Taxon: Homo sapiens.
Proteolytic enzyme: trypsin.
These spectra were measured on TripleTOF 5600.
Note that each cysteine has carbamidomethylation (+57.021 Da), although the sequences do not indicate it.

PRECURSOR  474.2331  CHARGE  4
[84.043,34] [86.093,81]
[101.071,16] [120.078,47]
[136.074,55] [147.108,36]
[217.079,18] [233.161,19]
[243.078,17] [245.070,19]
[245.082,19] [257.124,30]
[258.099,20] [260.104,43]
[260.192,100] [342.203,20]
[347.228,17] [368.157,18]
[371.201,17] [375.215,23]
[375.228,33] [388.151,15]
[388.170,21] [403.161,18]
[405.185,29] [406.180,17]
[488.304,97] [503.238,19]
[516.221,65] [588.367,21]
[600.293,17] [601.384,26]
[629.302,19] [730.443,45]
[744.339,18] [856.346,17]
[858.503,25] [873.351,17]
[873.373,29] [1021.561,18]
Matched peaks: 84.043: E-H2O immonium, 86.093: L/I immonium, 101.071: Q immonium, 136.074: Y immonium, 243.078: b2-NH3, 257.124: int QQ, 260.104: b2, 260.192: y2, 342.203: int LLD, 375.228: y3, 388.170: b3, 488.304: y4, 516.221: b4, 601.384: y5, 629.302: b5, 730.443: y6, 744.339: b6, 856.346: b7-NH3, 858.503: y7, 873.373: b7, 1021.561: y8
Top hit: MQQQLDEYQELLDIK
Probability correct: 99%
PTMs: none
Elemental formula: C82H132N20O29S
Theoretical neutral mass: 1892.9190 Da
Matched intensity: 67%
Source protein: Prelamin-A/C (LMNA, P02545)
Location: 352-366
Species: Homo sapiens
Measured neutral mass: 1892.903 Da